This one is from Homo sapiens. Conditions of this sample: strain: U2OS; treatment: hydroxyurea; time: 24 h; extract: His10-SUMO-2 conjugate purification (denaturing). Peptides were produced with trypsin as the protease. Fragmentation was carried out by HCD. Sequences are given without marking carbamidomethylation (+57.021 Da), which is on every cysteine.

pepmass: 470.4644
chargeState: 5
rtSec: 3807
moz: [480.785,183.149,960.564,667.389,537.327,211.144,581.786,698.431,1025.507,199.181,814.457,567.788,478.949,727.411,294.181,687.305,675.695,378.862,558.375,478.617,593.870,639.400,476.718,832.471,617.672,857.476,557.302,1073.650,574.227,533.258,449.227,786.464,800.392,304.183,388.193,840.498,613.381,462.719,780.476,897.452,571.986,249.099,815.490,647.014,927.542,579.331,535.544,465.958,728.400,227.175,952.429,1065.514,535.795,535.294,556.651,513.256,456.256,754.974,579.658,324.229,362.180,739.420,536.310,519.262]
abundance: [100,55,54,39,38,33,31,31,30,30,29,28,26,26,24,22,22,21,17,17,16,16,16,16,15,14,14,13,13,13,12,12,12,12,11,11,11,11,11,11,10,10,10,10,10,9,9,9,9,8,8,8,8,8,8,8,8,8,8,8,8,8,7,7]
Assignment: PLLSSHFDQHLLPQRVSVFK
Reliability: near certain, 99%
Other candidates: none in contention
Calculated mass: 2347.2801 Da
Precursor mass error: +2.4 ppm
Source protein: Zinc finger protein 687 (ZNF687, Q8N1G0)
Protein positions: 840-859
Interpreted peaks: 480.785 -> y8++ | 183.149 -> a2+ | 960.564 -> y8+ | 667.389 -> internal PQRVSV | 537.327 -> y9++ | 211.144 -> b2+ | 581.786 -> b10++ | 1025.507 -> b9+ | 199.181 -> internal LL-CO | 294.181 -> y2+ | 675.695 -> y17+++ | 593.870 -> y10++ | 617.672 -> y15+++ | 857.476 -> y14++ | 1073.650 -> y9+ | 449.227 -> b8++ | 388.193 -> b10+++ | 897.452 -> b8+ | 571.986 -> y14+++ | 227.175 -> internal LL | 513.256 -> b9++ | 324.229 -> b3+